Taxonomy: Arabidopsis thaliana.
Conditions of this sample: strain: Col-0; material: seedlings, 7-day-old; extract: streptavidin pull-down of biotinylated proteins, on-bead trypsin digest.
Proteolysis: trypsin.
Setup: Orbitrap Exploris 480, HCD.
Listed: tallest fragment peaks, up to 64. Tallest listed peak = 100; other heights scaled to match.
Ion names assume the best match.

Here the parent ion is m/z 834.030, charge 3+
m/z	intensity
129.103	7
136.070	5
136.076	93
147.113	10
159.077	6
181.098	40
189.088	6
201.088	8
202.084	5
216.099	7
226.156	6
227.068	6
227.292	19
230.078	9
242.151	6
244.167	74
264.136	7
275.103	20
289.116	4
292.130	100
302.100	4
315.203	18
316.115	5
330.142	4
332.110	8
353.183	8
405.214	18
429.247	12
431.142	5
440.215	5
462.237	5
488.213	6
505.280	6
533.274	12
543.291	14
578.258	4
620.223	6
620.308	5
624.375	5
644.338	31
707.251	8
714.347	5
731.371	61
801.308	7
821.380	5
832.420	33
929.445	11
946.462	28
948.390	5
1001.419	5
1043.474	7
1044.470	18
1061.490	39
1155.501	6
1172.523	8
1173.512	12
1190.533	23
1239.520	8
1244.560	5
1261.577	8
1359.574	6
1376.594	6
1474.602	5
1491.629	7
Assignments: {"147.113": "y1", "244.167": "y2", "315.203": "y3", "429.247": "y4", "543.291": "y5", "644.338": "y6", "731.371": "y7", "832.420": "y8", "946.462": "y9", "1061.490": "y10", "1190.533": "y11", "1261.577": "y12", "1376.594": "y13", "1491.629": "y14", "292.130": "b2", "405.214": "b3", "462.237": "b4", "533.274": "b5", "620.308": "b6", "821.380": "b8", "1239.520": "b12", "129.103": "y1-18", "226.156": "y2-18", "714.347": "y7-17", "1043.474": "y10-18", "1044.470": "y10-17", "1172.523": "y11-18", "1173.512": "y11-17", "1359.574": "y13-17", "1474.602": "y14-17", "275.103": "b2-17", "264.136": "a2", "505.280": "a5", "159.077": "int AS", "189.088": "int ST", "201.088": "int AE", "202.084": "int SN", "216.099": "int NT", "230.078": "int DN", "242.151": "int QL", "289.116": "int SSN", "302.100": "int DDA", "316.115": "int DAE", "330.142": "int TNN", "332.110": "int TDD", "431.142": "int DDAE", "136.076": "imm. Y"}
ID: YQLGASSNSTDDAEDNTSTNNAPK
Match probability: 0.99
Modified residues: none
Formula: C99H154N30O46
Cleavages seen: 20 of 23
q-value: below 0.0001
Observed mass: 2499.068 Da
Order not shown by the fragments: Y1-Q2, S7-N8, S9-T10